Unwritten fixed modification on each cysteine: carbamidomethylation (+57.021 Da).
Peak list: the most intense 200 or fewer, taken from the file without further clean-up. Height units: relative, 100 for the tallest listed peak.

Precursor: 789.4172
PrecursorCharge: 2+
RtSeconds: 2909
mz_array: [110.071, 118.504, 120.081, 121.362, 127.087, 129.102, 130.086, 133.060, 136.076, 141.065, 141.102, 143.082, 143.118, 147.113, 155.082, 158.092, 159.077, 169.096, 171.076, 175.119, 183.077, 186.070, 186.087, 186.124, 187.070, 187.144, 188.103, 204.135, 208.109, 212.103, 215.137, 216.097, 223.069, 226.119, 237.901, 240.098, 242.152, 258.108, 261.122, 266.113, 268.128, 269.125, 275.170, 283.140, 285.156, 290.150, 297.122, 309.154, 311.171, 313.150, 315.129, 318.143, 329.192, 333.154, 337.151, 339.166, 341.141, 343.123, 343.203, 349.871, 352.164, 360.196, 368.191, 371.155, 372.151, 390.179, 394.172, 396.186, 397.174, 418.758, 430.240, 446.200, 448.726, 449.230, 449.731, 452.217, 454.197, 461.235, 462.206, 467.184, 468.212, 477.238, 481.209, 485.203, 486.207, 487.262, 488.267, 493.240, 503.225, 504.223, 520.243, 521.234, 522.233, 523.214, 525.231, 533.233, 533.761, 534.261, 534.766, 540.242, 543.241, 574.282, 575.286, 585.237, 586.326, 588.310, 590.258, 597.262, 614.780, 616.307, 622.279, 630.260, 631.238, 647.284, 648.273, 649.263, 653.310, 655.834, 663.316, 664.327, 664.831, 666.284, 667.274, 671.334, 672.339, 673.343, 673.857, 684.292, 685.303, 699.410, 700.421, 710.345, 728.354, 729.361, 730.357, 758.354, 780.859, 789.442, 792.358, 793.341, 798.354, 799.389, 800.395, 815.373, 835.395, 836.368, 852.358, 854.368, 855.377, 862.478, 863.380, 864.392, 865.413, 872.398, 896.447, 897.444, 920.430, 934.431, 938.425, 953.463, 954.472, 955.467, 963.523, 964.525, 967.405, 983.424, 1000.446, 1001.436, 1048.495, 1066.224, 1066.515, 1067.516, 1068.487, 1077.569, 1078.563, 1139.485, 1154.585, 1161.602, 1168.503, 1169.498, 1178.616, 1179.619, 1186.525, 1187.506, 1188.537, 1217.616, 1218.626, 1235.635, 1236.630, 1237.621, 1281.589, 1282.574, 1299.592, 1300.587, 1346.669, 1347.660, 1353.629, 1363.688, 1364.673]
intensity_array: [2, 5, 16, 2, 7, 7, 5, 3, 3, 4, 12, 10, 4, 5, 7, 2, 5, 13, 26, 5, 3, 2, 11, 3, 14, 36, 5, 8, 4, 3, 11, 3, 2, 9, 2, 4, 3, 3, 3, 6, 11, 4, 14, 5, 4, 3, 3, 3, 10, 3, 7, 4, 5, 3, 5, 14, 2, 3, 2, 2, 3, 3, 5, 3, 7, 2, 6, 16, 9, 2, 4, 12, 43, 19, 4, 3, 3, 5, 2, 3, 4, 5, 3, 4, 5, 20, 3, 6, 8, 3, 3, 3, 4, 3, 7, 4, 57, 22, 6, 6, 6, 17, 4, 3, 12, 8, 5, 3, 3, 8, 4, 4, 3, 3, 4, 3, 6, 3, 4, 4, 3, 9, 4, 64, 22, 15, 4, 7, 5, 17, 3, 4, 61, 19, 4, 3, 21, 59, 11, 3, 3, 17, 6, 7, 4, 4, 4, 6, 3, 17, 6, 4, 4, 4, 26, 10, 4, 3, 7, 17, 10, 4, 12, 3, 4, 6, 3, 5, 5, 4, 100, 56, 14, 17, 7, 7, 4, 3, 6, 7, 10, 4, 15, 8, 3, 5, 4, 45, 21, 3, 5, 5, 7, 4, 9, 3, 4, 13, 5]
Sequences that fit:
#1 TLQGTNTYLVGTGPR 0.99
PTMs: none | Chemical formula: C68H112N20O23 | Error: -0.7 ppm | Backbone bonds with an ion: 12 of 14 | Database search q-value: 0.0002 | Organism: Homo sapiens | Neutral mass: 1576.820 Da | Residues the ladder does not order: T1-L2, G13-P14
Fragment assignments:
ion	m/z
immonium Y	136.076
y1-NH3+	158.092
y1+	175.119
a2+	187.144
b2+	215.137
y3+	329.192
b3+	343.203
y4+	430.240
y5+	487.262
y5+ isotope	488.267
y6+	586.326
y7+	699.410
y8+	862.478
y9+	963.523
y9+ isotope	964.525
y10+	1077.569
y11-NH3+	1161.602
y11+	1178.616
y11+ isotope	1179.619
y12-H2O+	1217.616
y12-H2O+ isotope	1218.626
y12+	1235.635
y12+ isotope	1236.630
y13-NH3+	1346.669
y13+	1363.688

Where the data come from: The origin of the sample is Homo sapiens. The sample: material: laser-microdissected kidney biopsy tissue (FFPE); clinical group: idiopathic nephrotic syndrome. The digest was prepared with trypsin. Mass spectrometer Orbitrap Exploris 480, fragmentation HCD.